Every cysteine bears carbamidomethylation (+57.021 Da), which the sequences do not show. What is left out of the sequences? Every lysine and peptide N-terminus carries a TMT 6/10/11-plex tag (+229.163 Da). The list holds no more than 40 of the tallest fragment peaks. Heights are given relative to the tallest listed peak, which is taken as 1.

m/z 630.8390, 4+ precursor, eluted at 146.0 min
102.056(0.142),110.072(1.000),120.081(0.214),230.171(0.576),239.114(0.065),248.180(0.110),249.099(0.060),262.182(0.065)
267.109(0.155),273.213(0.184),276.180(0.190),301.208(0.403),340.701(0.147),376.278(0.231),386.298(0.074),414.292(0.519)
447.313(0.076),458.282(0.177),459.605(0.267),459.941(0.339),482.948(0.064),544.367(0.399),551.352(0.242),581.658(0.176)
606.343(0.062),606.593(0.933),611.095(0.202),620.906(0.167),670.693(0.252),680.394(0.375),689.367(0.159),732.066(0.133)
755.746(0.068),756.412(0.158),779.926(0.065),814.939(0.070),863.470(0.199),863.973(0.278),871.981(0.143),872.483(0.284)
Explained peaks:
- 376.278: y1 +K
- 447.313: y2 +A
- 544.367: y3 +P
- 459.605: y9^3
- 301.208: b1 +A
- 414.292: b2 +I
- 551.352: b3 +H
- 276.180: b3^2
- 680.394: b4 +E
- 340.701: b4^2
- 871.981: y13-H3PO4^2
- 273.213: a1
- 386.298: a2
- 606.343: p-H3PO4^4
- 239.114: HE-CO internal
- 249.099: HE-H2O internal
- 267.109: HE internal
- 102.056: E immonium
- 110.072: H immonium
- 120.081: F immonium
- 230.171: intact tag
- 459.941: y9^3 iso1
- 872.483: y13-H3PO4^2 iso1
Putative peptide: AIHEPAES(+79.97)PREFFRPAK
P(correct): 0.99
Modifications: phosphorylation on S8; Formula: C106[13C]8H177N28[15N]2O32P; Monoisotopic mass: 2519.3092 Da; Mass error: +7.0 ppm; Bond coverage: 8 of 16; Order taken from the database: P5-S8, P9-R14

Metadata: The sample originates from Mus musculus. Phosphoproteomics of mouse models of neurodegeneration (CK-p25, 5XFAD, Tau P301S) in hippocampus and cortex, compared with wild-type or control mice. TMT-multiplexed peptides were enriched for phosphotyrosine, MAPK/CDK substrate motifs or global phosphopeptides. The sample: method: TMT labelled, phosphopeptide enrichment, LC-MS/MS. Digested with trypsin. Tandem mass spectra were obtained by HCD.